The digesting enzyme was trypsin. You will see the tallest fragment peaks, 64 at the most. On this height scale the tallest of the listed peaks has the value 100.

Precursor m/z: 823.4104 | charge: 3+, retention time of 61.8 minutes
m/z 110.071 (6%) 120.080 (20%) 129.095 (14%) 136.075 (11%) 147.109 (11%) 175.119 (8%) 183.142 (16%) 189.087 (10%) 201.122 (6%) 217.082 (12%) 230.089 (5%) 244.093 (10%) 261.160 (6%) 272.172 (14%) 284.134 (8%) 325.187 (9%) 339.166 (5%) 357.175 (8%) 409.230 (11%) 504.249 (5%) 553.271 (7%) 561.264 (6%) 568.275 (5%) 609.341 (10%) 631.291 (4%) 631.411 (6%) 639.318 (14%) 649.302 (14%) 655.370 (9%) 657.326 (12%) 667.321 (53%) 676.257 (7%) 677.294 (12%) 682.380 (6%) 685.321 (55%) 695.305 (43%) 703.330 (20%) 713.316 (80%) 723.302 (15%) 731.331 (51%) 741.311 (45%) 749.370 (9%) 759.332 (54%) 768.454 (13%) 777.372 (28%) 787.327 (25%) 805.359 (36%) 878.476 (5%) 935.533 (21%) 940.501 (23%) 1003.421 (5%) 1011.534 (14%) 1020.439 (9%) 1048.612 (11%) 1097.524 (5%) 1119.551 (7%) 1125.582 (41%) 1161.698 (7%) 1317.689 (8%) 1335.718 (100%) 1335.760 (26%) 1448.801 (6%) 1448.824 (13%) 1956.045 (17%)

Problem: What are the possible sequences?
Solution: SENEGFEQVIPINAGDLFVHPR (99%)

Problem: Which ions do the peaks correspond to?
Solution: 110.071 = H immonium, 120.080 = F immonium, 175.119 = y1, 189.087 = a2, 217.082 = b2, 244.093 = int AGD, 272.172 = y2, 325.187 = int PIN, 339.166 = int EQV-H2O, 357.175 = int EQV, 409.230 = y3, 504.249 = int FEQV, 568.275 = int PINAGD, 655.370 = y5, 768.454 = y6, 940.501 = y8, 1011.534 = y9, 1125.582 = y10, 1335.718 = y12, 1448.801 = y13

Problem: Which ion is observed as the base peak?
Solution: m/z 1335.718 is y12: the last 12 residues (PINAGDLFVHPR), charge 1+.

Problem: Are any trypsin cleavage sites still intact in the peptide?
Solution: Missed cleavages: none.